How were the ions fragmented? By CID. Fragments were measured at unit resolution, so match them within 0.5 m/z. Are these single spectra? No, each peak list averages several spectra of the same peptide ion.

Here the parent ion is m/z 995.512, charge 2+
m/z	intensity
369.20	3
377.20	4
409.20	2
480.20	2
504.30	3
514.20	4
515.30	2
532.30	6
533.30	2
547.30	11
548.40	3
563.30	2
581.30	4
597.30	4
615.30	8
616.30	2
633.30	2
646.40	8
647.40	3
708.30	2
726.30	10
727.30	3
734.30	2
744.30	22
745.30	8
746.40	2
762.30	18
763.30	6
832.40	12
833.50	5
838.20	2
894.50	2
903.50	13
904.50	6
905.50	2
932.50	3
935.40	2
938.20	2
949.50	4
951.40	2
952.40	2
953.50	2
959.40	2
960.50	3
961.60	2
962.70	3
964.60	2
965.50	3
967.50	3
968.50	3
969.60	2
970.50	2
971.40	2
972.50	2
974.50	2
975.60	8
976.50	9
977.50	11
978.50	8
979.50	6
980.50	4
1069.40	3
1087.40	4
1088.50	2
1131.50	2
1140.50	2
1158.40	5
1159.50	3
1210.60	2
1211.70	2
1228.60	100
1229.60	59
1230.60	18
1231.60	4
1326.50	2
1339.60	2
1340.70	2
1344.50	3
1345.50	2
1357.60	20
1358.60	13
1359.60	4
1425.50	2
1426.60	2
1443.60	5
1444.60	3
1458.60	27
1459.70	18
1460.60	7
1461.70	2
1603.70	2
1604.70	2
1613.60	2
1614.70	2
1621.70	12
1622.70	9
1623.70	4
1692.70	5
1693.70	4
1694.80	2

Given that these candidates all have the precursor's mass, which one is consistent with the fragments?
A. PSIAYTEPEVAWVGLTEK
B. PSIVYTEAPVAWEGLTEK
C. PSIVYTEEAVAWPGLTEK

(A)

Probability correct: 99%
Explained peaks:
- y11, 1228.60
- y11 iso1, 1229.60
- y13, 1458.60
- b7-H2O, 744.30
- y12, 1357.60
- y13 iso1, 1459.70
- b7, 762.30
- y8, 903.50
- y12 iso1, 1358.60
- y7, 832.40
- y14, 1621.70
- y5, 547.30
- y14 iso1, 1622.70
- y6, 646.40
- b7-H2O iso1, 745.30
- b6-H2O, 615.30
- b7 iso1, 763.30
- b5, 532.30
- y8 iso1, 904.50
- y7 iso1, 833.50
- b13, 1443.60
- y15, 1692.70
- b11, 1158.40
- b5-H2O, 514.20
- y15 iso1, 1693.70
- b10, 1087.40
- y3, 377.20
- b13 iso1, 1444.60
- b4, 369.20
- b12, 1344.50
- y5 iso1, 548.40
- a5, 504.30
- y6 iso1, 647.40
- b10-H2O, 1069.40
- b11 iso1, 1159.50
- b11-H2O, 1140.50
- b6-H2O iso1, 616.30
- y12-H2O, 1339.60
- b5 iso1, 533.30
- b9-H2O, 970.50
- b6, 633.30
- y11-H2O, 1210.60
- y14-H2O, 1603.70
- a7, 734.30
- b10 iso1, 1088.50
- b12 iso1, 1345.50
- b5-H2O iso1, 515.30